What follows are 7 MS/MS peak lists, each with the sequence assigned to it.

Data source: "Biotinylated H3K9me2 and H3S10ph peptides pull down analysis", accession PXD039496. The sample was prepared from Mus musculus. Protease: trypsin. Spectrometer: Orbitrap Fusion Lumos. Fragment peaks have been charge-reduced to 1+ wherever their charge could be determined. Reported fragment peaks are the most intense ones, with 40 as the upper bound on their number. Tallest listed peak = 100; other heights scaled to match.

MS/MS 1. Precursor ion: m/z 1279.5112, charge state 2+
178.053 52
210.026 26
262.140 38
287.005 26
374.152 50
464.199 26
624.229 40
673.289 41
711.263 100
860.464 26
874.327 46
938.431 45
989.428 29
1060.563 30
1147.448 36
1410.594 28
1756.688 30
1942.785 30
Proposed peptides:
- VNC(+57.02)IQWHQDNDC(+57.02)LYSC(+57.02)SDDK picked at isotope +1 90%
Ions assigned: {"262.140": "y(2)", "374.152": "b(3)", "464.199": "y(4)", "624.229": "y(5)", "711.263": "y(6)", "874.327": "y(7)", "938.431": "b(7)", "1147.448": "y(9)", "1410.594": "b(11)"}

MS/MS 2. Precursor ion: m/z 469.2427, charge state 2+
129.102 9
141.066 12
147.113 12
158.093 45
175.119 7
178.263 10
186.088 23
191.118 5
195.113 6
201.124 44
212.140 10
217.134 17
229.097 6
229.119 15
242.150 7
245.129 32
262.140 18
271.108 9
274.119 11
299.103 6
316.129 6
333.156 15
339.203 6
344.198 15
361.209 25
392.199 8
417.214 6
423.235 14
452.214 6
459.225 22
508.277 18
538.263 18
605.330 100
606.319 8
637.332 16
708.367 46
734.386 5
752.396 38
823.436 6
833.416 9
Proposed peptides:
- DLAVDFTR picked at isotope +1 99%
Ions assigned: {"158.093": "y(1)-NH3", "175.119": "y(1)", "201.124": "a(2)", "229.119": "b(2)", "423.235": "y(3)", "538.263": "y(4)", "637.332": "y(5)", "708.367": "y(6)"}

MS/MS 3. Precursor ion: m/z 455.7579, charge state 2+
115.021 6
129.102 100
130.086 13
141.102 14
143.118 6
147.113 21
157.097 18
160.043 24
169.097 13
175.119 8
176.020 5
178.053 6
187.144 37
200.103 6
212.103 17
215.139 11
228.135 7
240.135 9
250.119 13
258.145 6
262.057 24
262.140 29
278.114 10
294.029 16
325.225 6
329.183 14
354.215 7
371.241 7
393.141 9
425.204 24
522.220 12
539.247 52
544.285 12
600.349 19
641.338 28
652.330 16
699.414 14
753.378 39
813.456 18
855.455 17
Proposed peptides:
- PNVTQPVR 90%
Ions assigned: {"175.119": "y(1)", "212.103": "b(2)", "354.215": "y(3)-NH3", "371.241": "y(3)", "600.349": "y(5)", "699.414": "y(6)", "813.456": "y(7)"}

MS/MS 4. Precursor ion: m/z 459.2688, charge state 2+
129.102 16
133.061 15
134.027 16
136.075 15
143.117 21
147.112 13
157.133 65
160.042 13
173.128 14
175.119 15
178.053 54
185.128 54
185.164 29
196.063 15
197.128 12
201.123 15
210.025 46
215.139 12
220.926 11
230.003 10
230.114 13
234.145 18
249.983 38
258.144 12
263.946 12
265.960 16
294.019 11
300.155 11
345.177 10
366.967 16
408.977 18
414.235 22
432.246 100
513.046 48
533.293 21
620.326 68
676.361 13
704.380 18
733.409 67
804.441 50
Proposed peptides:
- IAISTPTSK 99%
Ions assigned: {"129.102": "y(1)-H2O", "147.112": "y(1)", "157.133": "a(2)", "173.128": "IS-CO internal", "185.128": "b(2)", "201.123": "IS internal", "234.145": "y(2)", "258.144": "y(5)-H2O++", "300.155": "TPT internal", "414.235": "y(4)-H2O", "432.246": "y(4)", "533.293": "y(5)", "620.326": "y(6)", "733.409": "y(7)", "804.441": "y(8)"}

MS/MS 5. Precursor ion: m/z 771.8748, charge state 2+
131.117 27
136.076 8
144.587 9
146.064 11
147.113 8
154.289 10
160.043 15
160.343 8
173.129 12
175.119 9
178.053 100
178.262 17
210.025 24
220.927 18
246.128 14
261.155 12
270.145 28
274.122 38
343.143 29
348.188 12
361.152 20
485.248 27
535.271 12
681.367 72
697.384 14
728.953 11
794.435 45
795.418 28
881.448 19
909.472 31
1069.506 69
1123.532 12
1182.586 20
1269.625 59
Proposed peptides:
- LC(+57.02)SIC(+57.02)DLPVHSNK 99%
Ions assigned: {"147.113": "y(1)", "246.128": "a(2)", "261.155": "y(2)", "274.122": "b(2)", "343.143": "b(3)-H2O", "348.188": "y(3)", "361.152": "b(3)", "485.248": "y(4)", "681.367": "y(6)", "909.472": "y(8)", "1069.506": "y(9)", "1182.586": "y(10)", "1269.625": "y(11)"}

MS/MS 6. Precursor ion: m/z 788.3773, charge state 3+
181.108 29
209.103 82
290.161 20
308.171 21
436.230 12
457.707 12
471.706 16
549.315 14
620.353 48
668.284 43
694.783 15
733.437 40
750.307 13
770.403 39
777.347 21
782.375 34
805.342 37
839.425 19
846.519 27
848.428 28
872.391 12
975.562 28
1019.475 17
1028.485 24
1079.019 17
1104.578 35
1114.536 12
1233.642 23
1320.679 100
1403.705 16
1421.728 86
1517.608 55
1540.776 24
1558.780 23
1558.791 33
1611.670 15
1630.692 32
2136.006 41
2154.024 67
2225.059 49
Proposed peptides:
- HAVMNDHHTSEEELLAIFNR 99%
Ions assigned: {"181.108": "a(2)", "209.103": "b(2)", "290.161": "b(3)-H2O", "308.171": "b(3)", "436.230": "y(3)", "471.706": "b(8)++", "549.315": "y(4)", "620.353": "y(5)", "668.284": "b(6)", "694.783": "b(12)++", "733.437": "y(6)", "750.307": "b(13)-H2O++", "777.347": "a(7)", "782.375": "parent-H2O+++", "805.342": "b(7)", "839.425": "y(14)-H2O++", "846.519": "y(7)", "848.428": "y(14)++", "872.391": "b(15)++", "975.562": "y(8)", "1019.475": "y(17)-H2O++", "1028.485": "y(17)++", "1233.642": "y(10)", "1320.679": "y(11)", "1403.705": "y(12)-H2O", "1421.728": "y(12)", "1517.608": "b(13)", "1540.776": "y(13)-H2O", "1558.791": "y(13)", "1630.692": "b(14)"}

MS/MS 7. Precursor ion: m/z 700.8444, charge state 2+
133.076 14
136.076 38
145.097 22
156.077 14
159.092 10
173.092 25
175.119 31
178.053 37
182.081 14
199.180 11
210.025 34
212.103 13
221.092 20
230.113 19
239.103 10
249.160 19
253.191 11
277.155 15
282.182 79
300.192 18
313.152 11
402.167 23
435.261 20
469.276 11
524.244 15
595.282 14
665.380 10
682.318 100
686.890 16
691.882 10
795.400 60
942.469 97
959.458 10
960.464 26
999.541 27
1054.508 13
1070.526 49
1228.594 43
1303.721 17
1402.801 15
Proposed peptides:
- TAGTQFLSAAYDR 99%
Ions assigned: {"136.076": "immonium Y", "145.097": "a(2)", "173.092": "b(2)", "175.119": "y(1)", "212.103": "b(3)-H2O", "230.113": "b(3)", "313.152": "b(4)-H2O", "524.244": "y(4)", "595.282": "y(5)", "682.318": "y(6)", "795.400": "y(7)", "942.469": "y(8)", "1070.526": "y(9)", "1228.594": "y(11)"}